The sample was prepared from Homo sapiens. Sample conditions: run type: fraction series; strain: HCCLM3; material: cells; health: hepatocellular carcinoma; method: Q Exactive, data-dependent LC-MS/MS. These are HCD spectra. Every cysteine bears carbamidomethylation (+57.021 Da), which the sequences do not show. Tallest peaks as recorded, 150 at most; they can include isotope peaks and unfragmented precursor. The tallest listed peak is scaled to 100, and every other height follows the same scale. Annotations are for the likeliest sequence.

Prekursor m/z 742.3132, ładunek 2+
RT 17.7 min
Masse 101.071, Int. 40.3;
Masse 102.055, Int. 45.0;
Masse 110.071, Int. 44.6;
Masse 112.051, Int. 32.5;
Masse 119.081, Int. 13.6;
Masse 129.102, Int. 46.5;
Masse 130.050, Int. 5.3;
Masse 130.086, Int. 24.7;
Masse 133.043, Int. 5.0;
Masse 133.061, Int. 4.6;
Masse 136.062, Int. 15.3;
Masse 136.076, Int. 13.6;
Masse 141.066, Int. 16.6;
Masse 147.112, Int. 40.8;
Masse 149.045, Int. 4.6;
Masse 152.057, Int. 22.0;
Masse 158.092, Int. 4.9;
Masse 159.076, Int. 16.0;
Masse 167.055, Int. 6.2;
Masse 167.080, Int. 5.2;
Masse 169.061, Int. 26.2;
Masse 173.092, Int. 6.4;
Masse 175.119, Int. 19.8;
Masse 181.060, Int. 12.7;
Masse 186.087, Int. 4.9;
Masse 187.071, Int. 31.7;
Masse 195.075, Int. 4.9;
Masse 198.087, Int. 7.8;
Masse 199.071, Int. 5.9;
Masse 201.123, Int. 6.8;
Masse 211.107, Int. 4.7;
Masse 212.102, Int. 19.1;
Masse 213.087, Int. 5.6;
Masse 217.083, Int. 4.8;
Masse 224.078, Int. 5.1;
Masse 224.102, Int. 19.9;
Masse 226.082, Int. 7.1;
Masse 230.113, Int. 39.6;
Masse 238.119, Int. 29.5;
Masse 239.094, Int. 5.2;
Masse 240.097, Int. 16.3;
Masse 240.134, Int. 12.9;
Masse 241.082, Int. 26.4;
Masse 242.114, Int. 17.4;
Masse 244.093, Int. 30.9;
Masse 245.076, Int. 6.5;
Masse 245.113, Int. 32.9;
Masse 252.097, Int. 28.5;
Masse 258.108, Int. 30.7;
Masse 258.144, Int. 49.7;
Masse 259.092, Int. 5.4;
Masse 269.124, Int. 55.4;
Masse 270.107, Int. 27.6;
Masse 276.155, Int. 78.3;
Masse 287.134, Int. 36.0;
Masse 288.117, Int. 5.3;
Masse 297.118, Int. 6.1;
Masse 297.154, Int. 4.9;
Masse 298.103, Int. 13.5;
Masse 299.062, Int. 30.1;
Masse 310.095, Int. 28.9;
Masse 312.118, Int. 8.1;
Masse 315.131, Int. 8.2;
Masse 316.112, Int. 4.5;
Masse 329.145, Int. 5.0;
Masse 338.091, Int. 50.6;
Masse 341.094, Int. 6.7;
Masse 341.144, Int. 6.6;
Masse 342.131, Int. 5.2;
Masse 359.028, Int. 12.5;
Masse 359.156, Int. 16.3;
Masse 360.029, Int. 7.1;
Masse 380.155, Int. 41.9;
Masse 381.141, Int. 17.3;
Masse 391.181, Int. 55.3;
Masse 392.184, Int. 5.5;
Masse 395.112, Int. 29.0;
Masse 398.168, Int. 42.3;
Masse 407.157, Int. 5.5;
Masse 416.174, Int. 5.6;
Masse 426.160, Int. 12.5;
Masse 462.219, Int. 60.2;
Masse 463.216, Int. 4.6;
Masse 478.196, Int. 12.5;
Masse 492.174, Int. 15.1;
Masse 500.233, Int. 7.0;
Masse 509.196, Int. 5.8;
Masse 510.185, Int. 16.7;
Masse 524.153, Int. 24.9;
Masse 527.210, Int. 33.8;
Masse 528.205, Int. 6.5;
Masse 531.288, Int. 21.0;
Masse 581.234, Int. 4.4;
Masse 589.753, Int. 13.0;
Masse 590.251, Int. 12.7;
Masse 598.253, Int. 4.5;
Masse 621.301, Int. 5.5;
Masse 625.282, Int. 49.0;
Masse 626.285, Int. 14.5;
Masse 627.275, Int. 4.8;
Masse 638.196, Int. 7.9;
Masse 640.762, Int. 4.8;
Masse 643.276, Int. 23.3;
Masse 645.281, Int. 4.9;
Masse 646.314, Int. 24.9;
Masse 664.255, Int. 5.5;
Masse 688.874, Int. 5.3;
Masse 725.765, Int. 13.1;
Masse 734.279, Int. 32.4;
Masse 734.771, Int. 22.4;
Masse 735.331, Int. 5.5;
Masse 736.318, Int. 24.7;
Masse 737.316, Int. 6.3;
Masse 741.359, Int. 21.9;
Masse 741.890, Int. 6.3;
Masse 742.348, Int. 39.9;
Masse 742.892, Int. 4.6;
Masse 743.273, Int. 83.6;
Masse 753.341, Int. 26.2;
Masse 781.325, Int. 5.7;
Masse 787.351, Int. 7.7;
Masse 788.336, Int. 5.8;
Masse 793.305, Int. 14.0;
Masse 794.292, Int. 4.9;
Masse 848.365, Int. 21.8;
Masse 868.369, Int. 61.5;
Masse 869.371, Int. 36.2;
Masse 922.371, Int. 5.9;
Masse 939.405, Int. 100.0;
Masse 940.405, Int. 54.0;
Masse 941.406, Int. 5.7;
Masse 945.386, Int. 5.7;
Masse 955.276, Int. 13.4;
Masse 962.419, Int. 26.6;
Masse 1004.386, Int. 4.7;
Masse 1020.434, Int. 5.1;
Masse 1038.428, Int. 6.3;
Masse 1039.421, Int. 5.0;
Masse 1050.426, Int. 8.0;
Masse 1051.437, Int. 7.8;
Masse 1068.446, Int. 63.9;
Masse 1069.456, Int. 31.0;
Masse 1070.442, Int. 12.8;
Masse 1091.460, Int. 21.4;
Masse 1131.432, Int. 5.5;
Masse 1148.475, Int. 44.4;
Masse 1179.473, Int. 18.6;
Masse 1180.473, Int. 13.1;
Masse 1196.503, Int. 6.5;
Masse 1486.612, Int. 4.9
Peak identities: 101.071: Imm-Q, 102.055: a1+, 129.102: y1-H2O+, 130.086: y1-NH3+, 136.076: Imm-Y, 147.112: y1+, 159.076: a2+, 169.061: b2-H2O+, 187.071: b2+, 258.144: y2-H2O+, 269.124: int(GTQ-H2O), 270.107: b3-H2O+, 276.155: y2+, 287.134: int(GTQ), 288.117: b3+, 298.103: int(EAD-H2O), 315.131: int(ADQ), 316.112: int(EAD), 329.145: int(QEA), 341.144: int(TQE-H2O), 359.156: int(TQE), 391.181: y3+, 392.184: y3+ iso1, 398.168: b4-H2O+, 407.157: int(DQY), 416.174: b4+, 462.219: y4+, 478.196: int(ADQY), 527.210: b5-H2O+, 589.753: y10-H2O++, 590.251: y10-H2O++ iso1, 625.282: y5+, 626.285: y5+ iso1, 640.762: y11-NH3++, 735.331: y6-H2O+, 736.318: y6-NH3+, 737.316: y6-NH3+ iso1, 753.341: y6+, 868.369: y7+, 869.371: y7+ iso1, 922.371: y8-NH3+, 939.405: y8+, 940.405: y8+ iso1, 941.406: y8+ iso2, 1004.386: b9-H2O+, 1050.426: y9-H2O+, 1051.437: y9-H2O+ iso1, 1068.446: y9+, 1069.456: y9+ iso1, 1179.473: y10-NH3+, 1180.473: y10-NH3+ iso1, 1196.503: y10+
Top candidate: EGTQEADQYADEK
Reliability: 99%
Modifications: none; Molecular formula: C60H90N16O28; Monoisotopic mass: 1482.6110 Da; Protein: A-kinase anchor protein 12 (AKAP12, Q02952); Position in protein: 1262-1274; Protein's organism: Homo sapiens; Residues whose order the peaks leave open: E1-G2